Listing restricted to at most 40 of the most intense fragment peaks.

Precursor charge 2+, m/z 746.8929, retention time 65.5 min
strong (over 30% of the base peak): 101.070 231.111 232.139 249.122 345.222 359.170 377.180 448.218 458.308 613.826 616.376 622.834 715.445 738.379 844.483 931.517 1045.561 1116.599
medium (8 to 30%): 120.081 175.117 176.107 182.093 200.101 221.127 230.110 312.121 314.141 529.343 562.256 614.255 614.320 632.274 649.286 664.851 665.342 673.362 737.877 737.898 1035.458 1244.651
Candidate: FTQANSEVSALLGR
Confidence: very strong
Modified residues: none | Chemical formula: C64H105N19O22 | Calculated monoisotopic mass: 1491.7682 Da | Bonds covered: 13 of 13 | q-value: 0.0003 | Protein: ATP synthase subunit beta (L484_025862, W9R2H6) | Residues: 337-350
Interpreted peaks: {"101.07": "immonium Q", "120.08": "immonium F", "175.12": "y1", "200.10": "internal QA", "221.13": "a2", "230.11": "internal TQ", "231.11": "b2-H2O", "232.14": "y2", "249.12": "b2", "345.22": "y3", "359.17": "b3-H2O", "377.18": "b3", "448.22": "b4", "458.31": "y4", "529.34": "y5", "562.26": "b5", "613.83": "y12-H2O^2+", "614.32": "y12-NH3^2+", "616.38": "y6", "622.83": "y12^2+", "632.27": "b6-NH3", "649.29": "b6", "664.85": "y13-NH3^2+", "673.36": "y13^2+", "715.45": "y7", "737.88": "parent-H2O^2+", "738.38": "parent-NH3^2+", "844.48": "y8", "931.52": "y9", "1035.46": "b10", "1045.56": "y10", "1116.60": "y11", "1244.65": "y12"}

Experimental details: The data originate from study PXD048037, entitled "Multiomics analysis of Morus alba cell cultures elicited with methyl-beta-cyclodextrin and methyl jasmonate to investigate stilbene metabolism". This one is from Morus alba. Recorded for this sample: material: suspension culture cells; extract: total protein, phenol extraction, tryptic digest. Protein digestion was performed with trypsin. Spectra were recorded on 6550 iFunnel Q-TOF LC/MS using CID fragmentation.